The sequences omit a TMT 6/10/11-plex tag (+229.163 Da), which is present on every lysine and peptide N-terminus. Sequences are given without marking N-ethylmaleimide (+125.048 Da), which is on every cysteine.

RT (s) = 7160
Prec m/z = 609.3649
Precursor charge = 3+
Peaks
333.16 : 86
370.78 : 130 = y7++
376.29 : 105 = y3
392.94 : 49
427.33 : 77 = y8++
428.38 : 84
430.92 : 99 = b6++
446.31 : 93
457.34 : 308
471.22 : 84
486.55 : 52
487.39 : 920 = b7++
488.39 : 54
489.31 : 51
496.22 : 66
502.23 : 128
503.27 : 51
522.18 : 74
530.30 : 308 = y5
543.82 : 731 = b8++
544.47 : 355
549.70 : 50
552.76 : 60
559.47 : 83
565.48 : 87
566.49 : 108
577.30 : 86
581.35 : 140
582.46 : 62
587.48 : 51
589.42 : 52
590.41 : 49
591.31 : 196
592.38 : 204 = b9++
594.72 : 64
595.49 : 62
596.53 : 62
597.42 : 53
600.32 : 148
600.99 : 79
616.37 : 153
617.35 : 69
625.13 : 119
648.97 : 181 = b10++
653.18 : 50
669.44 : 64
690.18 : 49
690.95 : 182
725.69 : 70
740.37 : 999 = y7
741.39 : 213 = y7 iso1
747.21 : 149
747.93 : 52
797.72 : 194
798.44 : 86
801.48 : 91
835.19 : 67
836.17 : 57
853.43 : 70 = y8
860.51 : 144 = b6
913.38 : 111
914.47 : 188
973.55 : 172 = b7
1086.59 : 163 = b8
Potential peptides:
1. SVTFPVLLPIPGSNR, probable
Formula: C82[13C]4H141N20[15N]O22; Precursor error: +3.5 ppm; Matched intensity: 49%; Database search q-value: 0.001; Source protein: Trafficking protein, kinesin binding 2 (Trak2, Q6P9N8); Residues the ladder does not order: S1-V6, P11-G12, S13-R15

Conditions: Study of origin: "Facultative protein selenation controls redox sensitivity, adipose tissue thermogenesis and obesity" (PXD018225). The sample was sourced from Mus musculus. Cleaved with trypsin. The spectra come from LTQ Orbitrap Velos, and fragmentation was by CID. Expect fragment mass errors of up to 0.5 m/z.